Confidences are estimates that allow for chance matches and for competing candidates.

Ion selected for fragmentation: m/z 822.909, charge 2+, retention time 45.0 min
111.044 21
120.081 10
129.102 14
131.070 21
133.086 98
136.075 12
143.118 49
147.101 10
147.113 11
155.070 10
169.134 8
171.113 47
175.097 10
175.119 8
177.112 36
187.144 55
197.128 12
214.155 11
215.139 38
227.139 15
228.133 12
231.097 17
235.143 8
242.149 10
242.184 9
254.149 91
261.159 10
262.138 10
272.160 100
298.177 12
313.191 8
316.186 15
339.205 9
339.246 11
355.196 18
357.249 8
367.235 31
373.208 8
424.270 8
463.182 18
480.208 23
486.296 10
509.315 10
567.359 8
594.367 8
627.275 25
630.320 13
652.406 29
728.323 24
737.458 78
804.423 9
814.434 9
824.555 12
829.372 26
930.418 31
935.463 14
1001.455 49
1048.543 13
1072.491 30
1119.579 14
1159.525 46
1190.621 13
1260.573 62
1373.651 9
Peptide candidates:
1. GITITSAATTTFW[Dioxidation]DK [90%]
PTMs: dioxidation on W13; Calculated monoisotopic mass: 1643.8043 Da; Share of listed intensity explained: 58%; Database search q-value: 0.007; Precursor neutral mass: 1643.803 Da
What each peak is: 147.113 (y1) | 262.138 (y2) | 480.208 (y3) | 627.275 (y4) | 728.323 (y5) | 829.372 (y6) | 930.418 (y7) | 1001.455 (y8) | 1072.491 (y9) | 1159.525 (y10) | 1260.573 (y11) | 1373.651 (y12) | 171.113 (b2) | 272.160 (b3) | 486.296 (b5) | 129.102 (y1-H2O) | 463.182 (y3-NH3) | 254.149 (b3-H2O) | 367.235 (b4-H2O) | 143.118 (a2) | 187.144 (internal IT-CO) | 197.128 (internal IT-H2O) | 215.139 (internal IT) | 298.177 (internal TIT-H2O) | 316.186 (internal TIT) | 373.208 (internal ITSA) | 120.081 (Imm-F)

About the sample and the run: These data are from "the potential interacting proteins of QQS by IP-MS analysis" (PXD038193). The sample was taken from Arabidopsis thaliana. Recorded for this sample: material: anthers; time: flower stage 12-15; genotype: QQS overexpression (35S:QQS-GFP); extract: anti-GFP immunoprecipitation. Protein cleavage by trypsin. Note that the data were acquired on LTQ with HCD fragmentation.